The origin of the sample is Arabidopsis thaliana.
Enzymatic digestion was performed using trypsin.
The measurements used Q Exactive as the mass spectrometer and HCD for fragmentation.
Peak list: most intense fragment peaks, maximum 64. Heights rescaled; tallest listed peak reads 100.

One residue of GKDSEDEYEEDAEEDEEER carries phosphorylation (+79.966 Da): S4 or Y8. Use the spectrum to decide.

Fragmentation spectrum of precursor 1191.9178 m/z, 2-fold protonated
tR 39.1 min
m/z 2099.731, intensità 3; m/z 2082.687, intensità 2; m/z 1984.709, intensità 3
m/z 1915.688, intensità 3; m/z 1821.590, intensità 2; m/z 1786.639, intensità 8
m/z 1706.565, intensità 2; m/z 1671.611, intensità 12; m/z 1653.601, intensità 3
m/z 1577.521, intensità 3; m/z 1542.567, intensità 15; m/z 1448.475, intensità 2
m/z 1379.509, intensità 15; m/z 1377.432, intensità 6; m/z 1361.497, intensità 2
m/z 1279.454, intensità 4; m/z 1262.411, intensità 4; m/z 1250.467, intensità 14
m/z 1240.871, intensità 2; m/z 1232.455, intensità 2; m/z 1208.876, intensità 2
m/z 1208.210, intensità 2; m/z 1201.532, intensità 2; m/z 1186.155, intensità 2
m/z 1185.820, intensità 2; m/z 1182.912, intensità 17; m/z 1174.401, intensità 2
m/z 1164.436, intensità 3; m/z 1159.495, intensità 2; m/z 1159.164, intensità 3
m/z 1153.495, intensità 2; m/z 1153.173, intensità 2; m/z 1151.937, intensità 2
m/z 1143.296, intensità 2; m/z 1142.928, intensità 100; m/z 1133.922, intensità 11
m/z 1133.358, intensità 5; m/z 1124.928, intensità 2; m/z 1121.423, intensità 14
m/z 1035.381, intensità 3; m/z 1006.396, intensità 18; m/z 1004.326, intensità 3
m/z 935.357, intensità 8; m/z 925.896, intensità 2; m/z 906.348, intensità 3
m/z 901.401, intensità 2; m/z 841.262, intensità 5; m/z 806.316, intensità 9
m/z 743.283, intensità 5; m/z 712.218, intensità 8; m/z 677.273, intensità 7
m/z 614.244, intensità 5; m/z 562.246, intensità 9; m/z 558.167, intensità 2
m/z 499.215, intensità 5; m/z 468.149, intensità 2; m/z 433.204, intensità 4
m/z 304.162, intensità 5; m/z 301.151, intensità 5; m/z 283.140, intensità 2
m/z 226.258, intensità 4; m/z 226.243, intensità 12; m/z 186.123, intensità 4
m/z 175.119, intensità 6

On the basis of y12 at 1542.567, y13 at 1671.611 and y14 at 1786.639, the site that fits is S4, not Y8. The modification is on S4: GKDS(+79.97)EDEYEEDAEEDEEER.

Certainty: almost certain
Peak labels: {"175.119": "y1", "304.162": "y2", "433.204": "y3", "562.246": "y4", "677.273": "y5", "806.316": "y6", "935.357": "y7", "1006.396": "y8", "1121.423": "y9", "1250.467": "y10", "1379.509": "y11", "1542.567": "y12", "1671.611": "y13", "1786.639": "y14", "1915.688": "y15", "2082.687": "y16", "186.123": "b2", "301.151": "b3", "468.149": "b4", "712.218": "b6", "841.262": "b7", "1004.326": "b8", "1133.358": "b9", "1262.411": "b10", "1377.432": "b11", "1448.475": "b12", "1577.521": "b13", "1706.565": "b14", "1821.590": "b15", "1232.455": "y10-H2O", "1361.497": "y11-H2O", "1653.601": "y13-H2O", "1984.709": "y16-H3PO4", "2099.731": "y17-H3PO4", "283.140": "b3-H2O", "499.215": "b5-H3PO4", "614.244": "b6-H3PO4", "743.283": "b7-H3PO4", "906.348": "b8-H3PO4", "1164.436": "b10-H3PO4", "1279.454": "b11-H3PO4", "1142.928": "prec-H3PO4++", "1182.912": "prec-H2O++"}